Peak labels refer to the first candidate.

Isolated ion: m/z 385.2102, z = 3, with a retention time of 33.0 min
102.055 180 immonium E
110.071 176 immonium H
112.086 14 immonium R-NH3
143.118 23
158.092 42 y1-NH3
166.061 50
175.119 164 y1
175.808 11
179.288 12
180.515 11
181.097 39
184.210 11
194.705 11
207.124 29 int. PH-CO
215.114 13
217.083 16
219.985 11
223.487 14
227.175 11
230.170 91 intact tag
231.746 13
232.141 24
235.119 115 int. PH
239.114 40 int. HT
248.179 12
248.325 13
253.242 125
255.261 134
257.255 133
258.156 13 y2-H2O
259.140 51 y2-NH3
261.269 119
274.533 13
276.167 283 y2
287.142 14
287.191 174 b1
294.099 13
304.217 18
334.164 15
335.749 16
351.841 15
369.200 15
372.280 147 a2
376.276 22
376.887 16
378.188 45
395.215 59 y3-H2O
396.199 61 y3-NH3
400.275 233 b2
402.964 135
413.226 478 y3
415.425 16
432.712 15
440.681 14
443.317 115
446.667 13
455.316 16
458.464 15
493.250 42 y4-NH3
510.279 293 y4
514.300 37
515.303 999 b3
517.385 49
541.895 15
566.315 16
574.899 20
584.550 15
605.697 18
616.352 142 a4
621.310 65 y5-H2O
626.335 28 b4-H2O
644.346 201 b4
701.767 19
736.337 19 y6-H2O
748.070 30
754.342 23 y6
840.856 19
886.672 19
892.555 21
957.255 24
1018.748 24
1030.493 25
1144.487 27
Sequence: [TMT6plex]-GLDEPHTR
How sure: high, 99%
Modifications: a TMT 6/10/11-plex tag on the N-terminus; Molecular formula: C46[13C]4H81N14[15N]O16; Share of listed intensity explained: 71%; Bonds covered: 7 of 7; Protein match: Ig-like domain-containing protein (MGAL_10B006191, A0A8B6BVF8); Measured neutral mass: 1152.609 Da; Residues the ladder does not order: none

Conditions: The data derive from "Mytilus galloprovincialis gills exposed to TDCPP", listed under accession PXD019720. The sample originates from Mytilus galloprovincialis. The sample: run type: fraction series; material: gills; mixed conditions: control, solvent control (acetone) and TDCPP 10 µg/L at 7 and 28 days; extract: high pH reversed-phase peptide fraction; fraction: fraction 1. Protease for the digest: trypsin. MS/MS acquired on LTQ Orbitrap Elite.